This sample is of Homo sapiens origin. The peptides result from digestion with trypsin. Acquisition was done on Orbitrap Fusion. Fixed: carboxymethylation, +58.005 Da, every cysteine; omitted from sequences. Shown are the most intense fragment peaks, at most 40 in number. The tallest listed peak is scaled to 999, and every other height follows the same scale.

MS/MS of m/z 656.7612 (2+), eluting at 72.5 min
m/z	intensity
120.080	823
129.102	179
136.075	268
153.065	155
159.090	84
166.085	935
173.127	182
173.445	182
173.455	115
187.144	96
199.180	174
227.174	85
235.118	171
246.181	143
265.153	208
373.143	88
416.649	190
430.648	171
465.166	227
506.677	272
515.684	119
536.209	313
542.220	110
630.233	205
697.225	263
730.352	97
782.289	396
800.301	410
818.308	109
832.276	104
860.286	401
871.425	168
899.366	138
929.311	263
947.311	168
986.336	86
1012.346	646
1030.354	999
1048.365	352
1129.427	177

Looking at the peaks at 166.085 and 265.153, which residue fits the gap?
The observed gap, 99.068, agrees with the residue mass of valine (V), 99.068.

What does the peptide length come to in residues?
Residues: 11.

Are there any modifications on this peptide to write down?
No, nothing to report.

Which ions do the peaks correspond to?
y1 = 166.085, y2 = 265.153, b4 = 465.166, b5 = 536.209, b6 = 697.225, b7 = 860.286, b7 2+ = 430.648, b8 = 947.311, b9 = 1048.365, b8-H2O = 929.311, b9-H2O = 1030.354, b9-H2O 2+ = 515.684, b10-H2O = 1129.427, int(PH) = 235.118, int(PHACY) = 630.233, immonium F = 120.080, immonium Y = 136.075

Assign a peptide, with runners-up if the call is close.
DDPHACYSTVF, 99%